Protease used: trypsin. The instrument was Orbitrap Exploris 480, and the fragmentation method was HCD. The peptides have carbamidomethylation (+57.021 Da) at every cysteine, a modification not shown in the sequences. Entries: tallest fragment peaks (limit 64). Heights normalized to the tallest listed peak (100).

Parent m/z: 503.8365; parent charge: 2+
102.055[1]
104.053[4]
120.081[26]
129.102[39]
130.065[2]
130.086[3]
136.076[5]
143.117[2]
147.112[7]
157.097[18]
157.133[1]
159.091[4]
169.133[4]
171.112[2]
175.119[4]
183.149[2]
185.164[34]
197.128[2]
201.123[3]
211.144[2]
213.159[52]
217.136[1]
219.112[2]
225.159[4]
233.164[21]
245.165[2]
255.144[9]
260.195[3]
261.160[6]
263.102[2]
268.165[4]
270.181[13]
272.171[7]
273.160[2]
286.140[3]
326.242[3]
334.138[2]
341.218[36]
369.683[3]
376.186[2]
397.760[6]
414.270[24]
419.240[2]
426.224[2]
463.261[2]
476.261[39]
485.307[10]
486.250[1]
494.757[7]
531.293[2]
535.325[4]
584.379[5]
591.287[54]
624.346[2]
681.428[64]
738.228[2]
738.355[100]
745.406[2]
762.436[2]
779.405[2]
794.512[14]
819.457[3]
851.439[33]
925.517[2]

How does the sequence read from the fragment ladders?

Precursor neutral mass is 1005.658 Da (m/z 503.8365, charge state 2+).

Reading the y ions from the C-terminus, with water plus a proton (19.018) as the start:
y1 147.112: +128.094 = K
y2 260.195: +113.083 = L/I
y4 414.270: +154.075 = a gap that fits G + P (order open)
y5 485.307: +71.037 = A
y6 584.379: +99.072 = V
y7 681.428: +97.049 = P
y8 794.512: +113.084 = L/I
Taking the last y ion from MH+ leaves 212.15 = a gap that fits L/I + V (order open)

b-ion ladder, read starting at the N-terminus, from a single proton (1.007):
b2 213.159: +212.152 = a gap that fits L/I + V (order open)
b3 326.242: +113.083 = L/I

What the steps support is {212.152}LPVA{154.075}LK; they leave the rest open. Mass does not tell L from I, so L stands for either.

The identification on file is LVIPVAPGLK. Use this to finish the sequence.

LV weighs 212.152, for the gap of 212.152.
PG weighs 154.074, for the gap of 154.075.
The whole peptide comes to 1005.659 Da, against 1005.658 measured.

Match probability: 99%
Marked peaks: y1-H2O at 129.102; y1-NH3 at 130.086; y1 at 147.112; a2 at 185.164; b2 at 213.159; y2 at 260.195; internal PVA at 268.165; b3 at 326.242; y7^2 at 341.218; y8^2 at 397.760; y4 at 414.270; y5 at 485.307; internal PVAPGL at 535.325; y6 at 584.379; y7 at 681.428; y8 at 794.512
Another precursor seems to contribute: GVIFDGFPR/2 at m/z 504.27, with b2 at 157.097; y1 at 175.119; b3 at 270.181; y2 at 272.171; y3 at 419.240; y4 at 476.261; y5 at 591.287; y6 at 738.355; y7 at 851.439